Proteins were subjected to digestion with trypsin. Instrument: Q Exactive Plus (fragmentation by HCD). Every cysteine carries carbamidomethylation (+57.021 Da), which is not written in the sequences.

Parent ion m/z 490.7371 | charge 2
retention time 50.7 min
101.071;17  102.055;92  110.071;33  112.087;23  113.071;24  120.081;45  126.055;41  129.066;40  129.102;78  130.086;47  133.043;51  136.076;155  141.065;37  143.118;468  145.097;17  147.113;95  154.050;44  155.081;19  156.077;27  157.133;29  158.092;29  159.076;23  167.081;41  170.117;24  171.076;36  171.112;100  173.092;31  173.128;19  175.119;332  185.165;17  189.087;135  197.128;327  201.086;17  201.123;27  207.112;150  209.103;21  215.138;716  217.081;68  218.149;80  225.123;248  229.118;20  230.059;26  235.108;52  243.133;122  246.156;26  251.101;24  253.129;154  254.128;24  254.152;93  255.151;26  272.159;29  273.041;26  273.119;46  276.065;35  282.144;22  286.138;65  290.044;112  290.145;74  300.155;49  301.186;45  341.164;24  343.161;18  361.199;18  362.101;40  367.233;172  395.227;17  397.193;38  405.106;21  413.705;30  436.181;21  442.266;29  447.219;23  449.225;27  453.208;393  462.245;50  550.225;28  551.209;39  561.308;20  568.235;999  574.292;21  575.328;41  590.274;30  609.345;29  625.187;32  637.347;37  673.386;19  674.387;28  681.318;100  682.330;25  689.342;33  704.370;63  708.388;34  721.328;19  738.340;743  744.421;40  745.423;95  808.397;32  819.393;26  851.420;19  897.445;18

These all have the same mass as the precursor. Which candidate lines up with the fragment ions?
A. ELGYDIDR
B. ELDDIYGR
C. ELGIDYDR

Chosen: C (ELGIDYDR). Matched fragment ions of the b and y series: 8 for A, 4 for B and 10 for C.

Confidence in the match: 99%
Peak identities:
m/z 102.055: a1
m/z 112.087: imm. R-NH3
m/z 136.076: imm. Y
m/z 143.118: int. LG-CO
m/z 158.092: y1-NH3
m/z 171.112: int. LG
m/z 175.119: y1
m/z 201.123: int. ID-CO
m/z 215.138: a2
m/z 225.123: b2-H2O
m/z 229.118: int. ID
m/z 243.133: b2
m/z 272.159: a3
m/z 273.119: y2-NH3
m/z 282.144: b3-H2O
m/z 286.138: int. GID
m/z 290.145: y2
m/z 300.155: b3
m/z 341.164: y5^2
m/z 395.227: b4-H2O
m/z 436.181: y3-NH3
m/z 453.208: y3
m/z 550.225: y4-H2O
m/z 551.209: y4-NH3
m/z 568.235: y4
m/z 681.318: y5
m/z 738.340: y6
m/z 851.420: y7